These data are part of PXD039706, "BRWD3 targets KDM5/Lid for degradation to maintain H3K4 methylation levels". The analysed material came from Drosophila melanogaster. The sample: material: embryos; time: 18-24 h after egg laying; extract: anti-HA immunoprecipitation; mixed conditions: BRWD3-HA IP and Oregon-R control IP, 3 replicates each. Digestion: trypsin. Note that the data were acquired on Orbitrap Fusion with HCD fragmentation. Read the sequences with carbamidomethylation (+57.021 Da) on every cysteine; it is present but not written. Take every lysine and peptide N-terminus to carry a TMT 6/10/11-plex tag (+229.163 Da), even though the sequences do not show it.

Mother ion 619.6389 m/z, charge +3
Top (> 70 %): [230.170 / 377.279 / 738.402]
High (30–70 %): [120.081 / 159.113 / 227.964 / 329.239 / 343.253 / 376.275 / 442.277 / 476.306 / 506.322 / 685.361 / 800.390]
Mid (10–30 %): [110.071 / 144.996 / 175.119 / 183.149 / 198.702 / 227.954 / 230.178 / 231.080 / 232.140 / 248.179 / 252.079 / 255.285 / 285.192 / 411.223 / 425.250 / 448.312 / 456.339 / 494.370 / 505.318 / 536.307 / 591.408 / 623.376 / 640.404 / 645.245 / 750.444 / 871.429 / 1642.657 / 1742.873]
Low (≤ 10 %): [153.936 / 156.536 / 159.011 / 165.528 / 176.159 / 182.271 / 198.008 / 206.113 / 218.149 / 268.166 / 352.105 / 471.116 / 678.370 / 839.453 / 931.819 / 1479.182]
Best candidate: VFFDM[Oxidation]TADNEPLGR
Certainty: 0.99
Other possibilities: -
PTMs: oxidation on M5; Matched intensity: 42%; Organism: Drosophila melanogaster; Precursor neutral mass: 1855.895 Da; Order not fixed by the main ion series: M5-T6, N9-E10, P11-L12
Matched peaks:
immonium F	120.081
y1	175.119
whole tag	230.170
y2	232.140
int. PLG	268.166
b1	329.239
y4-NH3	425.250
y4	442.277
a2	448.312
b2	476.306
b3	623.376
y6	685.361
b4	738.402
y7	800.390
y8	871.429